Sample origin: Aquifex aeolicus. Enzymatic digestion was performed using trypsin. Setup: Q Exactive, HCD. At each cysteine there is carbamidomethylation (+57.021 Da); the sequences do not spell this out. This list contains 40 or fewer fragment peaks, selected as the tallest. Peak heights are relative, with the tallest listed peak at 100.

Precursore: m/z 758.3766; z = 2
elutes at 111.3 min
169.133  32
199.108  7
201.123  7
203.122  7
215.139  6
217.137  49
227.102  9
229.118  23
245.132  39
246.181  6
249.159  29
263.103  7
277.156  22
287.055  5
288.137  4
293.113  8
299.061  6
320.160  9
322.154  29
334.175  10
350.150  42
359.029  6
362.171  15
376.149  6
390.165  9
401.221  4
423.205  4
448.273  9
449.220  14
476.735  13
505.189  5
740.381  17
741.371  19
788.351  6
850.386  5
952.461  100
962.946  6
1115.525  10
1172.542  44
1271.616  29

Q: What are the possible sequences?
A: LMVGYPDYETSLK, probability 0.99

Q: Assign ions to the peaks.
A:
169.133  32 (unassigned)
199.108  7 (unassigned)
201.123  7 (int SL)
203.122  7 (unassigned)
215.139  6 (unassigned)
217.137  49 (a2)
227.102  9 (unassigned)
229.118  23 (unassigned)
245.132  39 (b2)
246.181  6 (unassigned)
249.159  29 (unassigned)
263.103  7 (unassigned)
277.156  22 (unassigned)
287.055  5 (unassigned)
288.137  4 (int MVG)
293.113  8 (int YE)
299.061  6 (unassigned)
320.160  9 (int VGY)
322.154  29 (unassigned)
334.175  10 (unassigned)
350.150  42 (unassigned)
359.029  6 (unassigned)
362.171  15 (unassigned)
376.149  6 (int YPD)
390.165  9 (unassigned)
401.221  4 (b4)
423.205  4 (unassigned)
448.273  9 (y4)
449.220  14 (unassigned)
476.735  13 (y8(2+))
505.189  5 (int PDYE)
740.381  17 (y6)
741.371  19 (unassigned)
788.351  6 (unassigned)
850.386  5 (unassigned)
952.461  100 (y8)
962.946  6 (unassigned)
1115.525  10 (y9)
1172.542  44 (y10)
1271.616  29 (y11)

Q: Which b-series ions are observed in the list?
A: b2 and b4.

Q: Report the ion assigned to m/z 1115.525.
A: m/z 1115.525: y9, the last 9 residues (YPDYETSLK), charge 1+.

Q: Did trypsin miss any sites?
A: The peptide contains none.